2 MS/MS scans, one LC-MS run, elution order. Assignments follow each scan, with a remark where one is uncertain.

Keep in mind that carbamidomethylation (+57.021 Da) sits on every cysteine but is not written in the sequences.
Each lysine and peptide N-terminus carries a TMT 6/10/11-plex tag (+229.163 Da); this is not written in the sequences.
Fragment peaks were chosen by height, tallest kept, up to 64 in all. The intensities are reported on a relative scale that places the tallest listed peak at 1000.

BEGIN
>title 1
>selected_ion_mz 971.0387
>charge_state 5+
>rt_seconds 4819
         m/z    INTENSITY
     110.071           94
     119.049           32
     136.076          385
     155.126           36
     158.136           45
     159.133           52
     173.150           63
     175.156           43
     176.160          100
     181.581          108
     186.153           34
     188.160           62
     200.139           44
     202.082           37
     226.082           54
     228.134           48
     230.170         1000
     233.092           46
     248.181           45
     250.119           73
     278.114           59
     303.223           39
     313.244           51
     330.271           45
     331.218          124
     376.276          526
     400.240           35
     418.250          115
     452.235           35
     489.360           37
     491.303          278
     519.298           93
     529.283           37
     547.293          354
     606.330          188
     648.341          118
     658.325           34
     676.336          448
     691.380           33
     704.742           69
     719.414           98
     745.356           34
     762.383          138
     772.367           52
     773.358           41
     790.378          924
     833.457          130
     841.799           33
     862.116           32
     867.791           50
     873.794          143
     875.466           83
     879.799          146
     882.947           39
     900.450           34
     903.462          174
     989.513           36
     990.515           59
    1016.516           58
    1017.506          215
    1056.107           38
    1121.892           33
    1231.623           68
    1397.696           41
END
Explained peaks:
m/z 110.07: imm H
m/z 136.08: imm Y
m/z 200.14: internal NI-CO
m/z 202.08: internal NS
m/z 228.13: internal NI
m/z 230.17: cleaved tag
m/z 250.12: internal NY-CO
m/z 278.11: internal NY
m/z 303.22: a1+
m/z 331.22: b1+
m/z 376.28: y1+
m/z 400.24: b2-H2O+
m/z 418.25: b2+
m/z 491.30: y2+
m/z 519.30: a3+
m/z 529.28: b3-H2O+
m/z 547.29: b3+
m/z 606.33: y3+
m/z 648.34: a4+
m/z 658.33: b4-H2O+
m/z 676.34: b4+
m/z 719.41: y4+
m/z 762.38: a5+
m/z 772.37: b5-H2O+
m/z 773.36: b5-NH3+
m/z 790.38: b5+
m/z 833.46: y5+
m/z 875.47: a6+
m/z 903.46: b6+
m/z 989.51: a7+
m/z 1017.51: b7+
m/z 1056.11: y12-H3PO4++
Peptide: TSEENINYNS[+79.9663]NNS[+79.9663]NENSVQDKKS[+79.9663]VEEHNIDDK - 20%; or TSEENINYNS[+79.9663]NNSNENS[+79.9663]VQDKKS[+79.9663]VEEHNIDDK - 20%; or TSEENINYNSNNS[+79.9663]NENS[+79.9663]VQDKKS[+79.9663]VEEHNIDDK - 15%; or TSEENINY[+79.9663]NS[+79.9663]NNSNENSVQDKKS[+79.9663]VEEHNIDDK - 10%
The doubt is over which residue is modified.

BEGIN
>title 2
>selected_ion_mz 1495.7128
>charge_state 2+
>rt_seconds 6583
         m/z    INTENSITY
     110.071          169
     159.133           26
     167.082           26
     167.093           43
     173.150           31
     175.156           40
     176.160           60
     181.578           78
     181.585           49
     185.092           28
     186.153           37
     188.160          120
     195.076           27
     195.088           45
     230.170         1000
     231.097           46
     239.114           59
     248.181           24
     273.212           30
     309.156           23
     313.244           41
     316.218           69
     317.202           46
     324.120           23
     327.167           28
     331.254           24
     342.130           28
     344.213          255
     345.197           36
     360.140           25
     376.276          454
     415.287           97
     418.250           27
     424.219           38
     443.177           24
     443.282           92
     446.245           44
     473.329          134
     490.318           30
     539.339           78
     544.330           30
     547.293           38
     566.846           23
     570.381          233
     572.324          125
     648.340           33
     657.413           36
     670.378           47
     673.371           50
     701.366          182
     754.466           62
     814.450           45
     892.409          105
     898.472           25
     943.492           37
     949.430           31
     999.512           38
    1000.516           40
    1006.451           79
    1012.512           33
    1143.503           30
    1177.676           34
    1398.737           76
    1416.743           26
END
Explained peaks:
m/z 230.17: cleaved tag
m/z 316.22: a1+
m/z 344.21: b1+
m/z 376.28: y1+
m/z 415.29: a2+
m/z 443.28: b2+
m/z 539.34: y2+
m/z 544.33: a3+
m/z 572.32: b3+
m/z 670.38: y3+
m/z 673.37: a4+
m/z 701.37: b4+
m/z 814.45: b5+
m/z 898.47: y5+
m/z 943.49: b6+
m/z 999.51: y6+
m/z 1000.52: y6+ M+1
m/z 1012.51: b7-H3PO4+
Peptide: NVEELES[+79.9663]LKS[+79.9663]AGDTNNMYK picked at isotope +1 - 95%

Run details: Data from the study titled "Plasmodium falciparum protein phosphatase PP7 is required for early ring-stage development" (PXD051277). The sample was prepared from Plasmodium falciparum 3D7. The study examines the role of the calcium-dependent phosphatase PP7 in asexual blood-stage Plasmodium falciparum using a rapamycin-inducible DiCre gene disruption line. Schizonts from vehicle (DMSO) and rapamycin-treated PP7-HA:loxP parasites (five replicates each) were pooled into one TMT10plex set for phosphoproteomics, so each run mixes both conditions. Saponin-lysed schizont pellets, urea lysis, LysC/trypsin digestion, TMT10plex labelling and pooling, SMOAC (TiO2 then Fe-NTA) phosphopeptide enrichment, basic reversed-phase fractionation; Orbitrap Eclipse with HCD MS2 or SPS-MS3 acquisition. The peptides result from digestion with trypsin. Precursors were fragmented using HCD; instrument: Orbitrap Eclipse.